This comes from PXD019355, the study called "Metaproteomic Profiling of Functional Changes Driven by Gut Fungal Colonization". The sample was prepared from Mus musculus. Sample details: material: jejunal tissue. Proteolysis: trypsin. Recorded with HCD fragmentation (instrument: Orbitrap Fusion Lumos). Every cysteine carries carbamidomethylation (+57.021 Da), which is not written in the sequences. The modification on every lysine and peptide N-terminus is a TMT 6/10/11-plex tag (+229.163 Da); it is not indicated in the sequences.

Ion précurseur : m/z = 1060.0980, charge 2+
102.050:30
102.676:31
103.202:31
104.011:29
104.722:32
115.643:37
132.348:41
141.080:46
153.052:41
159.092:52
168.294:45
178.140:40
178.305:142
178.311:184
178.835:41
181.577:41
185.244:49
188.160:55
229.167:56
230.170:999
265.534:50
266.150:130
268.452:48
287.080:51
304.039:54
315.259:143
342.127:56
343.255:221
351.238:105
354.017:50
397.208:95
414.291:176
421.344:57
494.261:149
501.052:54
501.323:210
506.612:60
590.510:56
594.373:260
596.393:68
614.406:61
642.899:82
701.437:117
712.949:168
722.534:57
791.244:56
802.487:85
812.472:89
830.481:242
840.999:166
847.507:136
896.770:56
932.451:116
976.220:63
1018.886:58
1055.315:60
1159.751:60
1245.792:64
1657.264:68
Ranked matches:
1. LASLSEKPPAIDWAY - almost certain
Intensity explained: 58%
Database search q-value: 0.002
Precursor neutral mass: 2118.181 Da
Cleavage: one end was not made by the enzyme
Ion assignments: Imm-W = 159.092; whole tag = 230.170; PPA internal = 266.150; a1 = 315.259; b1 = 343.255; PAID internal = 397.208; b2 = 414.291; PPAID internal = 494.261; b3 = 501.323; b7^2 = 594.373; b4-H2O = 596.393; b4 = 614.406; b8^2 = 642.899; b5 = 701.437; a6 = 802.487; b6-H2O = 812.472; b6 = 830.481; b12^2 = 840.999; y8 = 932.451